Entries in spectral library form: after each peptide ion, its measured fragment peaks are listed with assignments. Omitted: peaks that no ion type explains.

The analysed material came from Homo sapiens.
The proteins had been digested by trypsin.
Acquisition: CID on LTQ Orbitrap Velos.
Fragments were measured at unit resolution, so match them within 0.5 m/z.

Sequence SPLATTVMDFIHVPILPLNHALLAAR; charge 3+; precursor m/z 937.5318
mz=538.6 i=31 id=y10 2+
mz=657.6 i=21 id=b12 2+
mz=700.2 i=54 id=y13 2+
mz=707.0 i=19 id=b13 2+
mz=751.5 i=15 id=y7
mz=812.1 i=18 id=b15 2+
mz=815.1 i=15 id=y22 3+
mz=818.1 i=25 id=y15 2+
mz=865.6 i=18 id=y8
mz=866.4 i=12 id=y8 13C
mz=874.8 i=13 id=y16 2+
mz=1005.8 i=26 id=y18 2+
mz=1045.5 i=19 id=b10-H2O
mz=1071.3 i=99 id=y19 2+
mz=1075.6 i=87 id=y10
mz=1076.6 i=72 id=y10 13C
mz=1120.8 i=53 id=y20 2+
mz=1134.9 i=15 id=b21 2+
mz=1158.5 i=14 id=b11-H2O
mz=1171.1 i=28 id=y21 2+
mz=1176.6 i=12 id=b11
mz=1188.7 i=13 id=y11
mz=1222.0 i=75 id=y22 2+
mz=1248.0 i=13 id=b23 2+
mz=1257.4 i=37 id=y23 2+
mz=1398.8 i=100 id=y13
mz=1412.8 i=39 id=b13
mz=1413.7 i=21 id=b13 13C
Match confidence: 0.99